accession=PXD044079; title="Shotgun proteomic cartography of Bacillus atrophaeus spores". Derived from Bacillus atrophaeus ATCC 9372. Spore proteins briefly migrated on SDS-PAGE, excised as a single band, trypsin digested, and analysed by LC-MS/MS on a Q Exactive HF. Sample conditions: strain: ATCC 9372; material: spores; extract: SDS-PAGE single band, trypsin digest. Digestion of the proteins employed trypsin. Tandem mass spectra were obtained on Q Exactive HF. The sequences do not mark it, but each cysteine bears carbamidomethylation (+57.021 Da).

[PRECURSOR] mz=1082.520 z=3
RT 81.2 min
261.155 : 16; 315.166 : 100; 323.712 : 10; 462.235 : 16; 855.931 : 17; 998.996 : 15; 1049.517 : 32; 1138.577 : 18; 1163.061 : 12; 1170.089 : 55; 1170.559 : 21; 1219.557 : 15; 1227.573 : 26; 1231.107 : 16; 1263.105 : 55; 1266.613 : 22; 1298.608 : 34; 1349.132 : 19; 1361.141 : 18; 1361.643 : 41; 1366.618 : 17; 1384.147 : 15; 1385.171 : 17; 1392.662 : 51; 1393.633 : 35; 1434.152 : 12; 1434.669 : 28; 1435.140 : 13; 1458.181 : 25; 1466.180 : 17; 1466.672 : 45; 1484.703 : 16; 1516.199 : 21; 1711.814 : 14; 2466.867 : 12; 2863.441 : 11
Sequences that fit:
* SQVFSTAADNQTAVDIHVLQGERPM[Oxidation]SADNK	0.90
Elemental formula: C135H217N41O50S
Theoretical neutral mass: 3244.5419 Da
Backbone bonds with an ion: 10 of 29
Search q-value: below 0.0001
Protein: Chaperone protein DnaK (dnaK, A0ABN3ZBE7)
Taxon: Bacillus atrophaeus
Observed mass: 3244.538 Da
Fragment ions:
m/z 261.155: y2
m/z 315.166: b3
m/z 462.235: b4
m/z 855.931: y15(2+)
m/z 1170.089: y21(2+)
m/z 1227.573: y22(2+)
m/z 1231.107: y23-64(2+)
m/z 1263.105: y23(2+)
m/z 1298.608: y24(2+)
m/z 1349.132: y25(2+)
m/z 1361.643: y12
m/z 1384.147: y26-17(2+)
m/z 1392.662: y26(2+)
m/z 1466.180: y27(2+)
m/z 1466.672: y27(2+)+i
m/z 1484.703: b28-17(2+)